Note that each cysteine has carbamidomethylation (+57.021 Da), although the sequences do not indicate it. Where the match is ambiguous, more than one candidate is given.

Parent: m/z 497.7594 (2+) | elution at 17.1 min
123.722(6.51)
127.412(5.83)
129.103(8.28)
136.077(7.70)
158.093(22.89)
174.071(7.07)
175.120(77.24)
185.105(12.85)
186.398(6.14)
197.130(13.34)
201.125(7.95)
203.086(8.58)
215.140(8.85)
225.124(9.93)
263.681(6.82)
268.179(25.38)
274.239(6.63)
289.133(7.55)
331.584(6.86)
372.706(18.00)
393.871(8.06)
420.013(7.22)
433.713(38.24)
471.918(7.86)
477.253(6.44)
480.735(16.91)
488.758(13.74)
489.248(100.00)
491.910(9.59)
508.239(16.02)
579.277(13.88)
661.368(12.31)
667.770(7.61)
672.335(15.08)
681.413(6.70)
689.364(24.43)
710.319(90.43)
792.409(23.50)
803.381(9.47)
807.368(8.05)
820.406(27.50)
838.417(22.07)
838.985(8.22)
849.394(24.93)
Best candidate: KRMAMAMR
Reliability: 99%
Not ruled out: none
Elemental formula: C39H75N15O9S3 | Theoretical neutral mass: 993.5034 Da | Precursor mass error: +0.8 ppm | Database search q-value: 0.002 | Order not fixed by the main ion series: M5-A6
Fragment annotation:
* 175.120 = y1 +R
* 508.239 = y4 +MAM
* 579.277 = y5 +A
* 710.319 = y6 +M
* 433.713 = y7++ +R
* 689.364 = b6
* 820.406 = b7 +M
* 158.093 = y1-NH3
* 289.133 = y2-NH3
* 849.394 = y7-NH3
* 268.179 = b2-NH3
* 672.335 = b6-NH3
* 803.381 = b7-NH3
* 661.368 = a6
* 792.409 = a7
* 488.758 = prec-H2O++
* 489.248 = prec-NH3++
* 203.086 = MA internal

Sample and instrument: enzyme=trypsin. For these measurements the instrument was Orbitrap Exploris 480 and fragmentation was done by HCD.